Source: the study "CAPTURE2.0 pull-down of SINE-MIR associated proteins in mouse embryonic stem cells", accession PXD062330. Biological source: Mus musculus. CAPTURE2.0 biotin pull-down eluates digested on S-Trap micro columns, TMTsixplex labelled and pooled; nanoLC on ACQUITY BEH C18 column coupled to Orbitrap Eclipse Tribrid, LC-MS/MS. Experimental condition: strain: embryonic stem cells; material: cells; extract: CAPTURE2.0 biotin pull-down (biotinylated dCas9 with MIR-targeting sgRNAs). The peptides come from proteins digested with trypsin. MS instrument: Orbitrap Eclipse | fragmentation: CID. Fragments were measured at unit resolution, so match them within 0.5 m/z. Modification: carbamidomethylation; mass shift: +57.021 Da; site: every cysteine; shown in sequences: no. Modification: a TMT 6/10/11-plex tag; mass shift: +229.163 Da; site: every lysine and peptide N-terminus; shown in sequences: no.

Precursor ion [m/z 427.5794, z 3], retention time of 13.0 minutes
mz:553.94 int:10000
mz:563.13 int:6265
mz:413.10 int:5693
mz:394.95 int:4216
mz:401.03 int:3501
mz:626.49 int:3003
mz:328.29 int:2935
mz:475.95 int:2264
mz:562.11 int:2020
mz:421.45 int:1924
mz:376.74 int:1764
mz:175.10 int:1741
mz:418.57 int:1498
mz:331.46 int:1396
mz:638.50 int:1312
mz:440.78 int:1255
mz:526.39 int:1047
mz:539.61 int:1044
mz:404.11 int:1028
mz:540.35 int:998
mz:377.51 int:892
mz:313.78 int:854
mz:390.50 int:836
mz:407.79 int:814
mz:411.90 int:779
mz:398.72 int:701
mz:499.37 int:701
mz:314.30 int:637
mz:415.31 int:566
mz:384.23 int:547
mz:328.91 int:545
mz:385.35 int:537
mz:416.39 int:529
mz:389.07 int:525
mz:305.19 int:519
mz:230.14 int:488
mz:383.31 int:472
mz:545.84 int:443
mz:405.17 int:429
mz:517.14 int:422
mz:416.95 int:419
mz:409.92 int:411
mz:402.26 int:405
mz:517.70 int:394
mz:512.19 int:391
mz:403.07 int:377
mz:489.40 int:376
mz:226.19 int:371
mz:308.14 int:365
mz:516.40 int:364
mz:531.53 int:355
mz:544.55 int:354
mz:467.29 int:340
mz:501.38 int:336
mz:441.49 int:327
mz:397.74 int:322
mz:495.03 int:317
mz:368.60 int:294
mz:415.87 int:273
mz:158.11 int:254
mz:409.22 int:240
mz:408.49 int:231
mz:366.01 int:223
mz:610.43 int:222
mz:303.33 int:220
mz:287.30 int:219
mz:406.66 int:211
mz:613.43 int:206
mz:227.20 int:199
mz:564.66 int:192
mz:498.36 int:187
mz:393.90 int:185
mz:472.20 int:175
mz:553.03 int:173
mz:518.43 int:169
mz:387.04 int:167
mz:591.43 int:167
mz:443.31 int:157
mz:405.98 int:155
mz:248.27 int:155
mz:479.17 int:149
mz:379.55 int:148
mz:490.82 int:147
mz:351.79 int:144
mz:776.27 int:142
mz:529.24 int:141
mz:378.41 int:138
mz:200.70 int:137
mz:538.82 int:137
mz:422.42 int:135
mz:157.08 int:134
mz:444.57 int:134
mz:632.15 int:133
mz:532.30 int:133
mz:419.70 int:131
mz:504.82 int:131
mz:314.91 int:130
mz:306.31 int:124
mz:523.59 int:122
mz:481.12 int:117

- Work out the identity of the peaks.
  y1 +R = 175.10, y3 +PE = 401.03, y5 +PQ = 626.49, y5^2+ = 313.78, y8^2+ +PAR = 475.95, b1 +T = 331.46, b3 +PA = 499.37, b4^2+ +R = 328.29, b5^2+ +P = 376.74, b6^2+ +Q = 440.78, b8^2+ +PE = 553.94, a1 = 303.33

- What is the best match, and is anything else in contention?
  TPARPQPER
Estimated confidence: 0.99

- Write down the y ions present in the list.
  y1, y3, y5 and y8.

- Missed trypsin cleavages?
  Zero.

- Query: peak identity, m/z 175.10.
  m/z 175.10 is labelled y1, which refers to the last residue (R), charge 1+.

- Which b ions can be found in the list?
  b1, b3, b4, b5, b6 and b8.